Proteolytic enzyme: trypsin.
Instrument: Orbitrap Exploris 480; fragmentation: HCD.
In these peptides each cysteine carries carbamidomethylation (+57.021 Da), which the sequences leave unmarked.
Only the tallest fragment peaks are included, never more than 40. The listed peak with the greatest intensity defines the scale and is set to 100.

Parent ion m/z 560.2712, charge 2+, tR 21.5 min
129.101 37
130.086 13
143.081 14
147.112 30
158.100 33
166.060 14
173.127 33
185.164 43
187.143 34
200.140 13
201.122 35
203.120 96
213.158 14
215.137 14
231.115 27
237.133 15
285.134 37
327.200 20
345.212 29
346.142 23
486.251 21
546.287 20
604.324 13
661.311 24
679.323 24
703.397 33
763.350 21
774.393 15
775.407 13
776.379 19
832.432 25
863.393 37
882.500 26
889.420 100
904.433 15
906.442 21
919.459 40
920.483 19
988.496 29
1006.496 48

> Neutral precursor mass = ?
1118.528 Da, from (m/z − 1.00728) × 2.

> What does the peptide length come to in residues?
Number of residues: 10.

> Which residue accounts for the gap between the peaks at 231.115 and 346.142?
It works out to 115.027, which fits aspartate (D) (residue mass 115.027).

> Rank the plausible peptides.
1. MVDLDSNPTK [near certain]

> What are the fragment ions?
129.101 = y1-H2O, 130.086 = y1-NH3, 147.112 = y1, 203.120 = a2, 231.115 = b2, 327.200 = y3-H2O, 345.212 = y3, 346.142 = b3, 546.287 = y5, 661.311 = y6, 774.393 = y7, 889.420 = y8, 988.496 = y9

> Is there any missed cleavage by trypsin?
It has none.